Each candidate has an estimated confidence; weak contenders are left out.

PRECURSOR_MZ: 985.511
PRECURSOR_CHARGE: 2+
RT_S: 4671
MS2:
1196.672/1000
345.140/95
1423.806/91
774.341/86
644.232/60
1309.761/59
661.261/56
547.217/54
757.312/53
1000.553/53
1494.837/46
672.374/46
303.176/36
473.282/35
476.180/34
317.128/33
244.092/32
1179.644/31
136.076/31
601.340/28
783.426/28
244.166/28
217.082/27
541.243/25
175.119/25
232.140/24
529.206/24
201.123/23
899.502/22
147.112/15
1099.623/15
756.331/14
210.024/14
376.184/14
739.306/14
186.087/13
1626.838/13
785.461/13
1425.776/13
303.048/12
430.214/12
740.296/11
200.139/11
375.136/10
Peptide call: TDQMANIPVTNIAQGLAGR
Confidence in the match: 0.99
Molecular formula: C82H140N26O28S; Calculated monoisotopic mass: 1969.0051 Da
Fragment matches: 175.119: y1, 186.087: internal AN, 201.123: internal VT, 217.082: b2, 232.140: y2, 244.092: internal DQ, 303.176: y3, 317.128: internal MAN, 345.140: b3, 375.136: internal DQM, 430.214: internal MANI, 473.282: y5, 476.180: b4, 529.206: b5-H2O, 547.217: b5, 601.340: y6, 644.232: b6-NH3, 661.261: b6, 672.374: y7, 756.331: b7-H2O, 757.312: b7-NH3, 774.341: b7, 785.461: y8, 899.502: y9, 1000.553: y10, 1099.623: y11, 1179.644: y12-NH3, 1196.672: y12, 1309.761: y13, 1423.806: y14, 1494.837: y15

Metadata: Experimental condition: organism: human gut metagenome; material: feces; clinical group: healthy; extract: protein fraction from sequential DNA/RNA/protein extraction, in-gel tryptic digest. The proteins had been digested by trypsin. The peptides were measured on Q Exactive HF.